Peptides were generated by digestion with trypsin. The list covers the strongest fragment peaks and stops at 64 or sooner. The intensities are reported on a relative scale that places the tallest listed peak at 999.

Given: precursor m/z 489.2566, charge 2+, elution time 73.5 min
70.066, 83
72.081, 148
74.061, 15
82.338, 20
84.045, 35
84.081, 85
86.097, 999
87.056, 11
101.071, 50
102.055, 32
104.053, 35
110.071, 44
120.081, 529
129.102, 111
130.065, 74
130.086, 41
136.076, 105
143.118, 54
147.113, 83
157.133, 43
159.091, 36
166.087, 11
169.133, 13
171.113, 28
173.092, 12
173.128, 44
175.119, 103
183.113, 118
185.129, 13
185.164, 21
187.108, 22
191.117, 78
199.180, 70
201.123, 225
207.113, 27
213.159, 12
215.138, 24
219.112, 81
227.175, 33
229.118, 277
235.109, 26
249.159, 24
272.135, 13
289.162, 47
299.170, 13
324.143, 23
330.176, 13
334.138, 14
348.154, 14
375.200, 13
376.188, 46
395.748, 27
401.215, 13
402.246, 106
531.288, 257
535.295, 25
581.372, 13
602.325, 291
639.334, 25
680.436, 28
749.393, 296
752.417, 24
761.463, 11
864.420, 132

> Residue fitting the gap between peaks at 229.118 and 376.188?
That is a gap of 147.070, so it matches phenylalanine (F) (residue mass 147.068).

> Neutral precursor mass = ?
The neutral mass is 976.499 Da, from (m/z − 1.00728) × 2.

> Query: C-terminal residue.
R, that is, arginine.

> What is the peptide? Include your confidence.
LDFAELNR
Certainty: 99%

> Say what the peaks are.
84.045 → imm(E-18)
86.097 → imm(L/I)
87.056 → imm(N)
102.055 → imm(E)
120.081 → imm(F)
175.119 → y1
191.117 → internal-FA-28
201.123 → a2
219.112 → internal-FA
229.118 → b2
272.135 → y2-17
289.162 → y2
334.138 → internal-DFA
348.154 → internal-FAE
375.200 → y6^2+
376.188 → b3
402.246 → y3
531.288 → y4
602.325 → y5
749.393 → y6
864.420 → y7

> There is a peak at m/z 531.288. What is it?
The ion y4 accounts for m/z 531.288: the last 4 residues (ELNR), charge 1+.

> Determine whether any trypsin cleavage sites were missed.
No missed sites.

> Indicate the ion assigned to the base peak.
At m/z 86.097 the ion is imm(L/I), which denotes the immonium ion of leucine or isoleucine.